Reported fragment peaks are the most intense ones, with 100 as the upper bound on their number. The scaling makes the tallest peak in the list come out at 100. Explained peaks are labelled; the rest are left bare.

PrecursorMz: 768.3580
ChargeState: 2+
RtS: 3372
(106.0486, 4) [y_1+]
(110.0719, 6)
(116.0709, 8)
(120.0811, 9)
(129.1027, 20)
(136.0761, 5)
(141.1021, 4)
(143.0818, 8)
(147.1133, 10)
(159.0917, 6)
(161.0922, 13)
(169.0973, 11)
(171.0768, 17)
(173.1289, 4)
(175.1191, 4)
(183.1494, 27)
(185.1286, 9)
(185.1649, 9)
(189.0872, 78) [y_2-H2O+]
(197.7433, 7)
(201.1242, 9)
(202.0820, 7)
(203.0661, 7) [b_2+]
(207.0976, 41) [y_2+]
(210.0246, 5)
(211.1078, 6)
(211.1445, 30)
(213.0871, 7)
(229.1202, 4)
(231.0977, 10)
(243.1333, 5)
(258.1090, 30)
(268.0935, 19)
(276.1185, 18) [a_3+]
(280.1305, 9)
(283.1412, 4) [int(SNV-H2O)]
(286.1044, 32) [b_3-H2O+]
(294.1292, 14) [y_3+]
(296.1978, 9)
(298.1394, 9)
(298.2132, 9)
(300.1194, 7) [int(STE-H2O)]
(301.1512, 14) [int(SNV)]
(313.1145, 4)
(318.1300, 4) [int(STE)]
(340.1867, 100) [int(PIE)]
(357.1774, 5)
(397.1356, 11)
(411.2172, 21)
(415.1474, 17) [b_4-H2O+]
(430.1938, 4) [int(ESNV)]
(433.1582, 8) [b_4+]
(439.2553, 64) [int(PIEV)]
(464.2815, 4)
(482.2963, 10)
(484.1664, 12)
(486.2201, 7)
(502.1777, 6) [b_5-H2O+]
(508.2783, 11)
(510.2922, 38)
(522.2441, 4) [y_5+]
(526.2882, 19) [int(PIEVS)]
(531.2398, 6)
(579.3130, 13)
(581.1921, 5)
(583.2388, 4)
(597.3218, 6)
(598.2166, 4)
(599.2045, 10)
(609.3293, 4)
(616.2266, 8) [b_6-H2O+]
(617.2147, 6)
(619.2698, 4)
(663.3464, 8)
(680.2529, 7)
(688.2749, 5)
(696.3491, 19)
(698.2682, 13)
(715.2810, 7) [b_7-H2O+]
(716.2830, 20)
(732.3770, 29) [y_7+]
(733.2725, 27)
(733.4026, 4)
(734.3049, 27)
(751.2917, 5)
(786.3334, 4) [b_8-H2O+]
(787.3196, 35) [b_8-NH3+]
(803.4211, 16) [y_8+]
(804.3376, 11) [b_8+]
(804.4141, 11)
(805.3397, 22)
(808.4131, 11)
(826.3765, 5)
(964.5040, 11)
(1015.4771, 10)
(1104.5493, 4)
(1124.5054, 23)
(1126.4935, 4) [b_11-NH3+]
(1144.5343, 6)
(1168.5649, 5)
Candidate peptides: {"DSTESNVAPIEVSTS": "99%"}
Formula: C62H102N16O29 | Share of listed intensity explained: 42% | Cleavages seen: 8 of 14 | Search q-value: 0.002 | Source protein: AMP-activated protein kinase glycogen-binding domain-containing protein (SMACR_07073, A0A8S8ZLW7) | Protein positions: 244-258 | Cleavage: one end was not made by the enzyme | Order taken from the database: D1-S2, T3-E4, S5-V7, P9-I10, E11-V12

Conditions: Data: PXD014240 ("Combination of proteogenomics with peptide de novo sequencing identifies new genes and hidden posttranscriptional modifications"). Derived from Sordaria macrospora. Sample conditions: strain: R19027 (wild type); genotype: wild type; genome: PRJNA391581; material: mycelium; time: 7 days; medium: BMM liquid medium; method: trypsin digestion, pH 8. Enzyme used for proteolysis: trypsin.